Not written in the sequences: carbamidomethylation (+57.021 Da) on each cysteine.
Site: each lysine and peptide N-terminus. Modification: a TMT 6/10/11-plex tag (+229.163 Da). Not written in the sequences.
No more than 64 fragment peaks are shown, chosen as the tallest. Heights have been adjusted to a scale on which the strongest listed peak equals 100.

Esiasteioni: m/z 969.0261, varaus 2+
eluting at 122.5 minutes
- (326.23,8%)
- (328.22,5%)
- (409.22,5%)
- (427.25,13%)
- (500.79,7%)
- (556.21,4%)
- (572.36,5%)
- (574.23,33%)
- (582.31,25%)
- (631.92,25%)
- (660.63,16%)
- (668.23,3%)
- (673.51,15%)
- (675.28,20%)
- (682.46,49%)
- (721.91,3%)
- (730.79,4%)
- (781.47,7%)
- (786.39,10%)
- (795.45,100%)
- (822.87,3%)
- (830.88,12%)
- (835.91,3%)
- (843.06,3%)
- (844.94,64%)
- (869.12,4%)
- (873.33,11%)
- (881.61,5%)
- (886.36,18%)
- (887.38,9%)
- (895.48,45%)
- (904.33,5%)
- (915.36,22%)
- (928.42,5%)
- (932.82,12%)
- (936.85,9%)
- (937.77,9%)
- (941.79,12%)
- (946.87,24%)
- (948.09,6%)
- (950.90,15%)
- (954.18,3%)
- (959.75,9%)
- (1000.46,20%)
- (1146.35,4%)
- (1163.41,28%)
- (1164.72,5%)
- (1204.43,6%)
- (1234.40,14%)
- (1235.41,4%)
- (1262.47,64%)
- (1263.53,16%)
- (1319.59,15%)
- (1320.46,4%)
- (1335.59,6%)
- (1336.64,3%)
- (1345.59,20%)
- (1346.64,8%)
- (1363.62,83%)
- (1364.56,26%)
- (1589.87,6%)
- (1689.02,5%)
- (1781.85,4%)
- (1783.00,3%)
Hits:
1. GRETLTLYVTPEVTE (confident)
Modifications: only the fixed ones
Monoisotopic mass: 1936.0356 Da
Bonds covered: 10 of 14
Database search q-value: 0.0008
Neutral mass: 1936.038 Da
Order not shown by the fragments: G1-E3, T4-L5, T6-L7
Identified fragments: 574.23 y5, 675.28 y6, 572.36 b3, 786.39 b5, 1000.46 b7, 500.79 b7++, 1163.41 b8, 582.31 b8++, 1262.47 b9, 631.92 b9++, 1363.62 b10, 682.46 b10++, 730.79 b11++, 1589.87 b12, 795.45 b12++, 1689.02 b13, 844.94 b13++, 895.48 b14++, 556.21 y5-H2O, 1146.35 b8-NH3, 1345.59 b10-H2O, 1335.59 a10, 673.51 b4 or b10-H2O++, 959.75 precursor-H2O++, 1263.53 b9 M+1, 1364.56 b10 M+1

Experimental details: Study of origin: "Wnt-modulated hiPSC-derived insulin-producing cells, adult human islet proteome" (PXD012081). Material from Homo sapiens was analysed. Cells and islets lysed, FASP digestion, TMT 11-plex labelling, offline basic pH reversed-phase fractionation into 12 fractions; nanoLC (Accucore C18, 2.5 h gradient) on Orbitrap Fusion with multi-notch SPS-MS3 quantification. Enzyme: trypsin. Instrument: Orbitrap Fusion (fragmentation by CID). Fragments were measured at unit resolution, so match them within 0.5 m/z.